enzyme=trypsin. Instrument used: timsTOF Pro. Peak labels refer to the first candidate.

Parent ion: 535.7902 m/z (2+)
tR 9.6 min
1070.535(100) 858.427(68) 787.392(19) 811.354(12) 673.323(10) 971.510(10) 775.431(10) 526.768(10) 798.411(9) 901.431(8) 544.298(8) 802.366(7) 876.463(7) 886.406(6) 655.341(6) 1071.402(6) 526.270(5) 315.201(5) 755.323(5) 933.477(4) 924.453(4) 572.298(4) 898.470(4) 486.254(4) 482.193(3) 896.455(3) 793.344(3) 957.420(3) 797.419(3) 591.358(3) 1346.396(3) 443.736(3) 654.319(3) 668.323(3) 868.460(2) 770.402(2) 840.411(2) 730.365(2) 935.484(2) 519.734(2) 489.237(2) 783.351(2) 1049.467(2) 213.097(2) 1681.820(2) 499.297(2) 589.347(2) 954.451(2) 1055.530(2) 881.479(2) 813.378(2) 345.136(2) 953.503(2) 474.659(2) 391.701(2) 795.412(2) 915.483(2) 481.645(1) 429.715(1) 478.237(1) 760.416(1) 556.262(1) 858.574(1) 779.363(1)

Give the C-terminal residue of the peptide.
K (lysine).

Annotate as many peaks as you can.
y3: 315.201
y5: 544.298
y7: 787.392
y8: 858.427
y8^2: 429.715
y9: 971.510
y9^2: 486.254
b6: 655.341
y8-H2O: 840.411
y9-H2O: 953.503

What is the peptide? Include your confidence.
VLADQQTPAK, 99%

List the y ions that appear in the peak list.
y3, y5, y7, y8 and y9.

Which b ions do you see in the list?
b6.

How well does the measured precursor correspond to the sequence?
Using the theoretical m/z of 535.7957, one obtains an error of -10.2 ppm.

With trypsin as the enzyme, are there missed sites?
None present.